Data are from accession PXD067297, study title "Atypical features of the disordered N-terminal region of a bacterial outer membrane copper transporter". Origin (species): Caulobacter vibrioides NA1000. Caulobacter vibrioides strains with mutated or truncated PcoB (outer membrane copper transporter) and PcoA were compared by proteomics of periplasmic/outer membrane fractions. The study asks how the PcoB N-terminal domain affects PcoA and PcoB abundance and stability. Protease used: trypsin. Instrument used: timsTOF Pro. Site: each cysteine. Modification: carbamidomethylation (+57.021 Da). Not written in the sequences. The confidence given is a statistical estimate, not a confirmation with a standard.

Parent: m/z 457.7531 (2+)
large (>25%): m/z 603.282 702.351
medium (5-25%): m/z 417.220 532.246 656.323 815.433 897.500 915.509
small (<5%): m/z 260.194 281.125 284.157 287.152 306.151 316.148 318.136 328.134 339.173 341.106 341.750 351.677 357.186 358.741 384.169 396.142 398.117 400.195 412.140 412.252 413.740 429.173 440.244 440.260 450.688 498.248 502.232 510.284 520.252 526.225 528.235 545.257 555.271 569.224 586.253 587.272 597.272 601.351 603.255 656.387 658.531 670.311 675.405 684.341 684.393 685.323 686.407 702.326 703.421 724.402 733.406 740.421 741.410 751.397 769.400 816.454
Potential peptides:
  VLVADNQR | near certain
Elemental formula: C38H67N13O13; Theoretical neutral mass: 913.4981 Da; Bonds covered: 5 of 7; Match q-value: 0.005; Organism: Caulobacter vibrioides; Observed mass: 913.492 Da; Cleavage: one end was not made by the enzyme; Residues whose order the peaks leave open: N6-R8
Ion assignments: 702.35 y6, 603.28 y5, 815.43 y7, 532.25 y4, 417.22 y3, 685.32 y6-NH3, 684.34 y6-H2O, 429.17 int(ADNQ), 586.25 y5-NH3, 400.20 y3-NH3, 351.68 y6²⁺